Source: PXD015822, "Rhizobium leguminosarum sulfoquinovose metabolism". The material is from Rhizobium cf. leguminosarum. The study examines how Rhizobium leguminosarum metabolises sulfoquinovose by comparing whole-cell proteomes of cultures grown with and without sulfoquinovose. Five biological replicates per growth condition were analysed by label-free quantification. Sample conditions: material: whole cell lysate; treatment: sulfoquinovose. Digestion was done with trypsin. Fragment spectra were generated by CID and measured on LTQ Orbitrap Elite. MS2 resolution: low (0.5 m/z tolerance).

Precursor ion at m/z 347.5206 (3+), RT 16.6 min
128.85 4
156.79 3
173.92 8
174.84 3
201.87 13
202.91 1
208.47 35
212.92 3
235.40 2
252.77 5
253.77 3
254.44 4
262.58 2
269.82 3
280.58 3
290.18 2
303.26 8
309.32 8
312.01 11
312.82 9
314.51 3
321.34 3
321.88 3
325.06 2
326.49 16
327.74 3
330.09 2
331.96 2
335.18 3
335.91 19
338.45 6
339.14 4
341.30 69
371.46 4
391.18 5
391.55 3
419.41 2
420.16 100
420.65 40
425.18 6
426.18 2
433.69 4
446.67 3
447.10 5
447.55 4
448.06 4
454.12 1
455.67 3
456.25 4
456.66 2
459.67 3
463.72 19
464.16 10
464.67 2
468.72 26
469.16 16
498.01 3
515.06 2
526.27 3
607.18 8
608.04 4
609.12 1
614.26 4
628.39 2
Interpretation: NSPNPDIKR (confidence 98%)
PTMs: none | Formula: C43H73N15O15 | Theoretical neutral mass: 1039.5411 Da | Precursor mass error: -1.0 ppm | Intensity explained: 34% | Cleavages seen: 5 of 8 | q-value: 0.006
Peak assignments:
mz,ion
201.87,b2
208.47,y3(2+)
303.26,y2
420.16,y7(2+)
463.72,y8(2+)
607.18,b6-18
608.04,b6-18+i
628.39,y5